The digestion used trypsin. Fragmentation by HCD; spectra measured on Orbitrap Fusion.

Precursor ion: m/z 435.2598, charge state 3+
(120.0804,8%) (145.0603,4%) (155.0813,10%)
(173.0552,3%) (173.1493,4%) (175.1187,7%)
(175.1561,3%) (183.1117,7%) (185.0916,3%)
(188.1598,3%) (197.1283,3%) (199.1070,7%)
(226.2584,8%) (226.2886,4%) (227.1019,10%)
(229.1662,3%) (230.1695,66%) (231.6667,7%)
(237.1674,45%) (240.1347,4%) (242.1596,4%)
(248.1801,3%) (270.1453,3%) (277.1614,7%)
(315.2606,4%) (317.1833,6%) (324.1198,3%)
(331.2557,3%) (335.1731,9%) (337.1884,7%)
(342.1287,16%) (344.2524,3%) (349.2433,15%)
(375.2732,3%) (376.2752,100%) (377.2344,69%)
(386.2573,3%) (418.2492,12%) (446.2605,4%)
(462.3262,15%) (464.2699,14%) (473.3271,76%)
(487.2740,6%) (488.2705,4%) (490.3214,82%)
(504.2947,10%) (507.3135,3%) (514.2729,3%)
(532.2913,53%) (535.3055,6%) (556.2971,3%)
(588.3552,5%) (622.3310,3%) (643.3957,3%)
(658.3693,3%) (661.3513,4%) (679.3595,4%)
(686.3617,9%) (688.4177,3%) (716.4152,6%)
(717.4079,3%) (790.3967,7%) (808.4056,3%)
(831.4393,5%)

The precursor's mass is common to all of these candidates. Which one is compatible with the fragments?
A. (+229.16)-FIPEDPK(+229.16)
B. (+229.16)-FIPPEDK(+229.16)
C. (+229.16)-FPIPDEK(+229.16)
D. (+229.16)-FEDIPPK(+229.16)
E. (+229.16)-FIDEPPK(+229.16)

(+229.16)-FIPEDPK(+229.16), candidate A. The b and y ions that match come to 9 for A, 5 for B, 4 for C, 6 for D and 7 for E.

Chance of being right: 0.99
Assignments: 376.2752 (y1); 490.3214 (b2); 473.3271 (y2); 377.2344 (b1); 230.1695 (cleaved tag); 237.1674 (y2 2+); 342.1287 (internal-PED); 462.3262 (a2); 349.2433 (a1); 464.2699 (y6 2+); 227.1019 (internal-PE); 120.0804 (Imm-F); 199.1070 (internal-PE-CO); 716.4152 (b4); 588.3552 (y3); 831.4393 (b5); 688.4177 (a4); 324.1198 (internal-PED-H2O)